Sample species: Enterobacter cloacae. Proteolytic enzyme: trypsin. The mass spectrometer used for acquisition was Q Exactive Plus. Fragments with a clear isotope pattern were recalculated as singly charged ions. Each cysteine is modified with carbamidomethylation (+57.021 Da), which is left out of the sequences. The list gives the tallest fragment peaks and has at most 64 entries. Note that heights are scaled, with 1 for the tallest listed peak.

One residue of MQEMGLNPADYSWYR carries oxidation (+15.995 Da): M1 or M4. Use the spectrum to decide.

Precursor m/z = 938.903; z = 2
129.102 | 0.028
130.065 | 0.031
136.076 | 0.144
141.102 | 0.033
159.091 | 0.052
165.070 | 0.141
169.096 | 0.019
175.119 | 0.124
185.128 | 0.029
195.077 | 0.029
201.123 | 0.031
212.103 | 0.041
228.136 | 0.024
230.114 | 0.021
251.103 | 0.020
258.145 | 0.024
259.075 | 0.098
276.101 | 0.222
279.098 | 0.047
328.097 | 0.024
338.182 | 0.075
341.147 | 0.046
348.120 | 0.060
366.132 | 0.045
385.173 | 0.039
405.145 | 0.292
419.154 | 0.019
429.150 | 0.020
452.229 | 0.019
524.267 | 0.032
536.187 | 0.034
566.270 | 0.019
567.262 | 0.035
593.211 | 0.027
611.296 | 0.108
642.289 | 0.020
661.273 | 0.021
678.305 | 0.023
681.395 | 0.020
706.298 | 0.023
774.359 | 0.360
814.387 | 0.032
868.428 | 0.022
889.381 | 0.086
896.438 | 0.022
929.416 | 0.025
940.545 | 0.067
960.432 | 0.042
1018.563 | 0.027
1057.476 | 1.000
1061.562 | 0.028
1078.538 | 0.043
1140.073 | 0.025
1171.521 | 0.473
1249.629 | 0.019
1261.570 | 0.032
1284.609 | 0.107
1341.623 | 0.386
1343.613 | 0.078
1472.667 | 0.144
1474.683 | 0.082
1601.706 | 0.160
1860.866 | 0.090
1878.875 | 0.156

Checked against b(2) at 276.101, b(3) at 405.145 and y(13) at 1601.706: M1 fits, no fit for M4. M(+15.99)QEMGLNPADYSWYR, with M1 as the site.

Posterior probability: 99%
Annotation: 1057.48 [y(8)], 1171.52 [y(9)], 1341.62 [y(11)], 774.36 [y(5)], 405.15 [b(3)], 276.10 [b(2)], 1601.71 [y(13)], 1472.67 [y(12)], 136.08 [immonium Y], 175.12 [y(1)], 611.30 [y(4)], 1284.61 [y(10)], 259.08 [b(2)-NH3], 889.38 [y(6)], 338.18 [y(2)], 348.12 [int DYS-H2O], 159.09 [immonium W], 279.10 [int DY], 341.15 [b(3)-CH4SO], 366.13 [int DYS], 960.43 [y(7)], 212.10 [b(2)-CH4SO], 536.19 [b(4)], 141.10 [int PA-CO], 524.27 [y(3)], 593.21 [b(5)], 228.14 [int LN], 706.30 [b(6)], 678.31 [a(6)], 251.10 [int YS], 642.29 [b(6)-CH4SO], 169.10 [int PA]